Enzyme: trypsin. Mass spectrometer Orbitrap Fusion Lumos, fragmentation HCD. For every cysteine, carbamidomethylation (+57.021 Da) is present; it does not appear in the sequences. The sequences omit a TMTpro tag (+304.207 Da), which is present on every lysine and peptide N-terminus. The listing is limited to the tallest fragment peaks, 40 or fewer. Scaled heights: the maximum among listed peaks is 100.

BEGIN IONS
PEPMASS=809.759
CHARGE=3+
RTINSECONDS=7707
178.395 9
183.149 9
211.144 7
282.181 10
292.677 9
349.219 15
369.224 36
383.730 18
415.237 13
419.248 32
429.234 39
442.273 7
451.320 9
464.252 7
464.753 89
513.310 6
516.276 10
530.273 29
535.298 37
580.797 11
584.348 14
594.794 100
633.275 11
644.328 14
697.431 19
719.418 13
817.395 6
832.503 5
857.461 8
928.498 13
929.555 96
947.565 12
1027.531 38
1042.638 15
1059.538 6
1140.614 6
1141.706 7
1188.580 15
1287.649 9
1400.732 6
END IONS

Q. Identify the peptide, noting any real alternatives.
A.
1. HAALCAMEVLPLALPS(ph)PPR, 0.99

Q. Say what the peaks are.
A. int. LP-28 (183.149), int. LP (211.144), int. PLA (282.181), b3(2+) (292.677), b4(2+) (349.219), y3 (369.224), b5(2+) (429.234), b1 (442.273), b6(2+) (464.753), b2 (513.310), b7(2+) (530.273), y5-98 (535.298), b3 (584.348), b8(2+) (594.794), y5 (633.275), b9(2+) (644.328), b4 (697.431), y7-98 (719.418), y7 (817.395), y8-98 (832.503), b5 (857.461), b6 (928.498), y9-98 (929.555), y9 (1027.531), y10-98 (1042.638), b7 (1059.538), y10 (1140.614), y11-98 (1141.706), b8 (1188.580), b9 (1287.649), b10 (1400.732)

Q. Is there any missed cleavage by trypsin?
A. No site was missed.

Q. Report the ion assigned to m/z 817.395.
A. The signal at m/z 817.395 corresponds to y7, namely the last 7 residues (ALPSPPR), charge 1+.